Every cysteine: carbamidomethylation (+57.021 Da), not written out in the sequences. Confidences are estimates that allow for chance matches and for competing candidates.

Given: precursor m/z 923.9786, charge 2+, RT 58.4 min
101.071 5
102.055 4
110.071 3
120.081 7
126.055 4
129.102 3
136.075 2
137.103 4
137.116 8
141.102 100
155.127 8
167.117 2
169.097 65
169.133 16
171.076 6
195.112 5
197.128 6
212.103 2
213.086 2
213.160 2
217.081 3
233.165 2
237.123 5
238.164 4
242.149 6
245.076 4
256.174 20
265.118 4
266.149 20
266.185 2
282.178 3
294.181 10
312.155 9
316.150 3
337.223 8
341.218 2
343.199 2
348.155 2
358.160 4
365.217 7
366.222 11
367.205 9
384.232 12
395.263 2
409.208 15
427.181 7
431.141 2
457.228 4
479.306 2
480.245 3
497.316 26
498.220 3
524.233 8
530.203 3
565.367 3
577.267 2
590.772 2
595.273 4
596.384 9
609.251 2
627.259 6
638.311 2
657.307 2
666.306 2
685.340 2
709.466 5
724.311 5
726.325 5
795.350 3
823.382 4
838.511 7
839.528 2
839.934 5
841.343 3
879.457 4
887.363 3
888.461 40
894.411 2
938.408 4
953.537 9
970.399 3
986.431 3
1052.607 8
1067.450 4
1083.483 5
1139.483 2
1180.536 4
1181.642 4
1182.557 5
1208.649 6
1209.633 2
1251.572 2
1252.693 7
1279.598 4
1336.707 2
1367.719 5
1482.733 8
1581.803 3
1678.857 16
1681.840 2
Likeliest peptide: APPVDDAEVDELVLQTK(+8) (prob. 99%)
Modifications: a heavy SILAC label on K17
Molecular formula: C74[13C]6H131N17[15N]2O30
Monoisotopic mass: 1845.9451 Da
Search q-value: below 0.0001
Protein: Tyrosine-protein kinase BAZ1B (BAZ1B, Q9UIG0)
Position in protein: 1319-1335
Organism: Homo sapiens
Precursor neutral mass: 1845.943 Da
What each peak is:
- 141.10: a2
- 169.10: b2
- 888.46: y16²⁺
- 497.32: y4
- 266.15: b3
- 256.17: y2
- 1678.86: y15
- 169.13: internal-PV-CO
- 409.21: internal-PPVD
- 384.23: y3
- 366.22: y3-H2O
- 294.18: internal-PPV
- 596.38: y5
- 367.21: y3-NH3
- 953.54: y8
- 312.16: internal-PVD
- 337.22: a4
- 137.12: y1-H2O
- 155.13: y1
- 1052.61: y9
- 524.23: internal-PPVDD
- 1482.73: y13
- 838.51: y7
- 365.22: b4
- 427.18: internal-PVDD
- 1252.69: y11
- 242.15: internal-LQ
- 197.13: internal-PV
- 627.26: internal-PVDDAE
- 839.93: y15²⁺
- 709.47: y6
- 1367.72: y12
- 101.07: immonium Q
- 195.11: internal-PP
- 1181.64: y10
- 595.27: b6
- 457.23: internal-VDEL
- 358.16: internal-DEL
- 238.16: y2-H2O
- 879.46: y16-H2O²⁺
- 245.08: internal-DE
- 102.06: immonium E
- 498.22: internal-PVDDA
- 217.08: internal-DE-CO
- 795.35: b8
- 480.25: b5
- 1581.80: y14
- 167.12: internal-PP-CO
- 343.20: internal-LQT
- 666.31: b7
- 213.16: internal-LV
- 894.41: b9
- 431.14: internal-DDAE
- 479.31: y4-H2O
- 1251.57: b12
- 341.22: internal-VLQ
- 638.31: a7

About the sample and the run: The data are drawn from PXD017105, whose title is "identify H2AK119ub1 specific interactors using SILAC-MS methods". Species sampled: Homo sapiens. Recorded for this sample: strain: HEK293T; material: nuclear extract pull-down; extract: mononucleosome pull-down, in-gel digest; bait: H2AK119ub1 mononucleosome and unmodified H2A mononucleosome mixed. The proteins were cleaved with trypsin. Setup: Q Exactive, HCD.